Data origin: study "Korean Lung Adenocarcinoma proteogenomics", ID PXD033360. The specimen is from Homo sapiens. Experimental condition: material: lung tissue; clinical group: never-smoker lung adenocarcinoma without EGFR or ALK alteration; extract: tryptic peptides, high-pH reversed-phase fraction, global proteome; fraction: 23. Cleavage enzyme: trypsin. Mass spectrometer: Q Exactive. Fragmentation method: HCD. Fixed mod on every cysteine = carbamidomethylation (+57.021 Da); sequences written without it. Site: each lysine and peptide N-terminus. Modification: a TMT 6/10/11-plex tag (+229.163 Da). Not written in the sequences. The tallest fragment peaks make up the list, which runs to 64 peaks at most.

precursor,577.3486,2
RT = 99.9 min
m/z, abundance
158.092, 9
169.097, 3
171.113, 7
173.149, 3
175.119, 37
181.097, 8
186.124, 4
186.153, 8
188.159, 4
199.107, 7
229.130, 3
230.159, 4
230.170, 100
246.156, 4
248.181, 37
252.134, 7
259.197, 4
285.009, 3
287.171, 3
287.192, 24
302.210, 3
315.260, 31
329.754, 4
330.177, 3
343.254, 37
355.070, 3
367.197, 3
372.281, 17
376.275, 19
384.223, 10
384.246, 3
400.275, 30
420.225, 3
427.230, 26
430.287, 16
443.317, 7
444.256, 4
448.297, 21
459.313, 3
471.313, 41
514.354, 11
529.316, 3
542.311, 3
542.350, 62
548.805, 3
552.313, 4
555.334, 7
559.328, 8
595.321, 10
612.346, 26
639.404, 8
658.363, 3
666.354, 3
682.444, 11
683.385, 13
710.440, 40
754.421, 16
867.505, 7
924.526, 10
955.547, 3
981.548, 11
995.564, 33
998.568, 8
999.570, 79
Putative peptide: GLAAPAPTAR
Confidence: confident, 99%
Modified residues: only the fixed ones
Molecular formula: C48[13C]4H89N14[15N]O14
Bond coverage: 8 of 9
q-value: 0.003
Termini: one end was not made by the enzyme
Peaks accounted for:
  158.092 y1-NH3
  169.097 AP internal
  171.113 PT-CO internal
  175.119 y1
  181.097 PT-H2O internal
  199.107 PT internal
  229.130 y2-NH3
  230.170 cleaved tag
  246.156 y2
  259.197 a1
  287.192 b1
  330.177 y3-NH3
  367.197 PAPT internal
  372.281 a2
  400.275 b2
  427.230 y4-NH3
  443.317 a3
  444.256 y4
  471.313 b3
  514.354 a4
  542.350 b4
  595.321 y6-NH3
  612.346 y6
  639.404 b5
  666.354 y7-NH3
  682.444 a6
  683.385 y7
  710.440 b6
  754.421 y8
  867.505 y9